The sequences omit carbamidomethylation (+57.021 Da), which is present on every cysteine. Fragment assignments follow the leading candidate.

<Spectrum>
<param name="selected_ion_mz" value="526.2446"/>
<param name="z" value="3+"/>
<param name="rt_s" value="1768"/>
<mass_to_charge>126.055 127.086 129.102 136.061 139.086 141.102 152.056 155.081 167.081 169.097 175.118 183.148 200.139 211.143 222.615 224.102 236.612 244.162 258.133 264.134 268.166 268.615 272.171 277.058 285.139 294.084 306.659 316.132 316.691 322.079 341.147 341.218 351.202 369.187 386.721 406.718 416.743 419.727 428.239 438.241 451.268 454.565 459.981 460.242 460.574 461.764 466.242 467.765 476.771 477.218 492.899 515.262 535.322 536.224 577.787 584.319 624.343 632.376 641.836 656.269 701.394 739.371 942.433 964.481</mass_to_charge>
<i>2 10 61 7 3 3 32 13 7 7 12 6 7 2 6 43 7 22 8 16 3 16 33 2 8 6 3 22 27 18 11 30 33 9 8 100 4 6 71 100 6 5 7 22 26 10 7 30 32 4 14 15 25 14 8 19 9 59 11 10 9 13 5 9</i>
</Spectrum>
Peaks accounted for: y1 175.12, b2 200.14, b5²⁺ 258.13, y4²⁺ 268.62, y2 272.17, b6²⁺ 306.66, int(PAM(ox)) 316.13, int(PQD) 341.15, b4-NH3 351.20, y4-H3PO4 438.24, b5-CH4SO 451.27, b5 515.26, y4 536.22, y6-H3PO4 624.34, int(PAM(ox)PQD) 656.27, y7-H3PO4 739.37, b9 942.43, y9-H3PO4 964.48
Sequence: AKPAM(ox)PQDSVPS(ph)PR, probability 99%
Modifications: oxidation on M5 and phosphorylation on S12
Molecular formula: C63H106N19O24PS
Calculated mass: 1575.7116 Da
Share of listed intensity explained: 28%
Bond coverage: 7 of 13
From protein: ATP-citrate synthase (ACLY, P53396)
Taxon: Homo sapiens

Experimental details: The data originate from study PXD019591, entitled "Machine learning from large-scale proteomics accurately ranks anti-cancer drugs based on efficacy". The analysed material came from Homo sapiens. Sample details: material: cancer cell line. Peptides were produced with trypsin as the protease. The mass spectrometer was Q Exactive Plus.